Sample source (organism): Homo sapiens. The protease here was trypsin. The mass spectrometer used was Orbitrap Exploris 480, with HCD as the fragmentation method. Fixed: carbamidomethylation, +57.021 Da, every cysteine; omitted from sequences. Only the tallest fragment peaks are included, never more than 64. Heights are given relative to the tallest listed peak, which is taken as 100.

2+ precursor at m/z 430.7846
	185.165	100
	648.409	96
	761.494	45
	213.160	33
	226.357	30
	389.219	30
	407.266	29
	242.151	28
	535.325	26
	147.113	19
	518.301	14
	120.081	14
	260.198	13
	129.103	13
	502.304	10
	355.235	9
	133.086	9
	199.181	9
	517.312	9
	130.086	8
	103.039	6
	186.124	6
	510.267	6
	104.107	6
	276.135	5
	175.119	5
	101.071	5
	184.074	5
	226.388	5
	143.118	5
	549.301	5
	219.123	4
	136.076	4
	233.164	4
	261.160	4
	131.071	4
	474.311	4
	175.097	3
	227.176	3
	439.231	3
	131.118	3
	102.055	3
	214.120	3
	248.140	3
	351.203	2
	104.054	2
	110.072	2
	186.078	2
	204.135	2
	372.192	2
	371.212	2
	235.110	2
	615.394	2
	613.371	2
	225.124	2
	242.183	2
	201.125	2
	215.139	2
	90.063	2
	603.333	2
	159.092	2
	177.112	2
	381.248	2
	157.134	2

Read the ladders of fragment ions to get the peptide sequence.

Precursor at m/z 430.7846 and 2+, hence neutral mass 859.555 Da.

From a start of water plus a proton (19.018), the y ions read from the C-terminal end:
y1 147.113: +128.095 = K
y2 260.198: +113.085 = L/I
y3 407.266: +147.068 = F
y4 535.325: +128.059 = Q
y5 648.409: +113.084 = L/I
y6 761.494: +113.085 = L/I
Going from the last y ion to the whole peptide (MH+): 99.07 = V

The peptide in the match is VLIQFLK, at 859.553 Da by calculation. Caveat: nothing in these steps tells L from I.

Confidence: high, 99%
Labelled peaks: {"immonium Q": 101.071, "immonium F": 120.081, "y1-H2O": 129.103, "y1-NH3": 130.086, "y1": 147.113, "a2": 185.165, "internal LI-CO": 199.181, "b2": 213.160, "internal LI": 227.176, "internal FL-CO": 233.164, "internal IQ": 242.151, "internal QF-CO": 248.140, "y2": 260.198, "internal FL": 261.160, "internal QF": 276.135, "internal LIQ": 355.235, "y6++": 381.248, "internal IQF": 389.219, "y3": 407.266, "internal LIQF": 502.304, "y4-H2O": 517.312, "y4-NH3": 518.301, "y4": 535.325, "y5": 648.409, "y6": 761.494}